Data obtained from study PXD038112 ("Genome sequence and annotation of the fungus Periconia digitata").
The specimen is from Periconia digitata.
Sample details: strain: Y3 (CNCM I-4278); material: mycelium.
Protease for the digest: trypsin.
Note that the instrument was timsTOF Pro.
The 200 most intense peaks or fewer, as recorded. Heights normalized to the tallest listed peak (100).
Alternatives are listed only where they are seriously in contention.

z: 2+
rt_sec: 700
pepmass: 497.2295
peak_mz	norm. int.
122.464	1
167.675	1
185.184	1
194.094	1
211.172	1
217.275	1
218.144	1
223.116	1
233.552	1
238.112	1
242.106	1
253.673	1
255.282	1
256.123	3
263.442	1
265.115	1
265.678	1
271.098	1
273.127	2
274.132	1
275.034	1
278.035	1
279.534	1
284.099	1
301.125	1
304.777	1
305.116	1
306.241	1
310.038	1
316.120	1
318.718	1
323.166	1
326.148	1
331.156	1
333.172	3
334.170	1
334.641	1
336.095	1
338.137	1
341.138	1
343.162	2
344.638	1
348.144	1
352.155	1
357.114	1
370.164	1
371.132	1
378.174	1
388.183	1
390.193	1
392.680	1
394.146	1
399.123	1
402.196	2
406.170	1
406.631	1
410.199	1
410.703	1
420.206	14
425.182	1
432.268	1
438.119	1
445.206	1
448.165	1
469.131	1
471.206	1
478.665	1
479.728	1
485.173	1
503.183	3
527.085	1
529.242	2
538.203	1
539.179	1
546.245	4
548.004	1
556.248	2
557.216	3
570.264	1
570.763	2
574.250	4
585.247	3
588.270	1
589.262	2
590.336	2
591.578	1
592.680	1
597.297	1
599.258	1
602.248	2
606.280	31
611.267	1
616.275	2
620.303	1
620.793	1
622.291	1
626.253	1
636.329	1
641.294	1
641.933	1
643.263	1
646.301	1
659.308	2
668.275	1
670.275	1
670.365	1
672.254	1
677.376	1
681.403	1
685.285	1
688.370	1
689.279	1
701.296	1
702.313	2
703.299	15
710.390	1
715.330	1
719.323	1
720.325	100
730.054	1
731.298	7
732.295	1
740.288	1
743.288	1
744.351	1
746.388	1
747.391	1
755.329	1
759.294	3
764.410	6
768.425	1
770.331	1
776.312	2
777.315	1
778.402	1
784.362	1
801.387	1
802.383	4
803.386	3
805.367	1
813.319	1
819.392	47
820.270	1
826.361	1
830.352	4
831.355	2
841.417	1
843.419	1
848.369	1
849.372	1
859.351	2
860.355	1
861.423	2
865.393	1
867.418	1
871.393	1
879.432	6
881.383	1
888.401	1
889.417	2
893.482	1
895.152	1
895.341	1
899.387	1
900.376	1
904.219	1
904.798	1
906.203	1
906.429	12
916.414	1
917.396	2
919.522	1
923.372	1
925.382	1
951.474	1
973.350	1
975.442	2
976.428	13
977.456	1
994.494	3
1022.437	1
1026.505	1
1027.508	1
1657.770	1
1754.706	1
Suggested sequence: SSVNWSDAK
Confidence in the match: 99%
Modified residues: none
Chemical formula: C42H64N12O16
Theoretical neutral mass: 992.4563 Da
Error: -11.9 ppm
Matched intensity: 64%
Cleavages seen: 7 of 8
Organism: Periconia digitata
Precursor neutral mass: 992.444 Da
Residues the ladder does not order: A8-K9
Peak labels: y2 at 218.144, b3-H2O at 256.123, NW internal at 301.125, y3 at 333.172, y6-NH3++ at 352.155, b4-H2O at 370.164, b4 at 388.183, y4-H2O at 402.196, y7++ at 410.199, y4 at 420.206, y8-NH3++ at 445.206, NWSD internal at 503.183, b5-H2O at 556.248, b5 at 574.250, y5-H2O at 588.270, y5-NH3 at 589.262, y5 at 606.280, y6-H2O at 702.313, y6-NH3 at 703.299, y6 at 720.325, b7-NH3 at 759.294, b7 at 776.312, b7 isotope at 777.315, y7-H2O at 801.387, y7-NH3 at 802.383, y7-NH3 isotope at 803.386, y7 at 819.392, y8-H2O at 888.401, y8-NH3 at 889.417, y8 at 906.429